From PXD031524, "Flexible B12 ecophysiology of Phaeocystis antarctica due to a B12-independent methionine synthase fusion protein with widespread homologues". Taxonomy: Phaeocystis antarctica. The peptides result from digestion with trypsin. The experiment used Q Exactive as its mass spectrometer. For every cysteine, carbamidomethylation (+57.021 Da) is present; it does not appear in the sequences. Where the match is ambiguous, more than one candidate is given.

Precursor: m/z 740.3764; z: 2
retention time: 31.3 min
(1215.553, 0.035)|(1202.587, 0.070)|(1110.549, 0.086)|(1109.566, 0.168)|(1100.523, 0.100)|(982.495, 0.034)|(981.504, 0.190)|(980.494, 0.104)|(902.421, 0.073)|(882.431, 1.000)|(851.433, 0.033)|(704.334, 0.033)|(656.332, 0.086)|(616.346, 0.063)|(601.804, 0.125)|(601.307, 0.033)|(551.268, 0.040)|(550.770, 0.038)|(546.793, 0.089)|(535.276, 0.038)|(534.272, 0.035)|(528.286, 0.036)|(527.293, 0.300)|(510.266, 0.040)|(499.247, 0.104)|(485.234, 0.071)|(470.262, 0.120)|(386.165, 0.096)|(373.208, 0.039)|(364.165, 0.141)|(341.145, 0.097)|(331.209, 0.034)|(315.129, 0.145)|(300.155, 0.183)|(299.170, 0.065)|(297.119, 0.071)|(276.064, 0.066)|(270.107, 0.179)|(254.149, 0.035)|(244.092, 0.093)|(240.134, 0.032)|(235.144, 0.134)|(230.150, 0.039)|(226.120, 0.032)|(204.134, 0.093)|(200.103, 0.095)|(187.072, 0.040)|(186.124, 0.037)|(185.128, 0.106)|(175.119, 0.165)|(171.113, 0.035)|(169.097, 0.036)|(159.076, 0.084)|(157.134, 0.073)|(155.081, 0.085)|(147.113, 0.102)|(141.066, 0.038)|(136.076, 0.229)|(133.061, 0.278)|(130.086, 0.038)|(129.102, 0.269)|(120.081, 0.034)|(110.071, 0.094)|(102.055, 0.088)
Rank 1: LADAGAVPEEPGPTR
Confidence in the match: 99%
Not ruled out: n/a
PTMs: none
Calculated mass: 1478.7365 Da
Protein match: Uncharacterized protein (PANT1444_LOCUS7804, A0A7S0HKR3)
Annotated peaks: 882.431 y8, 527.293 y5, 981.504 y9, 300.155 b3, 1109.566 y11, 175.119 y1, 315.129 internal ADAG, 185.128 b2, 499.247 b6, 200.103 internal AGA, 244.092 internal DAG, 102.055 imm(E), 656.332 y6, 157.134 a2, 299.170 internal AGAV, 510.266 y5-NH3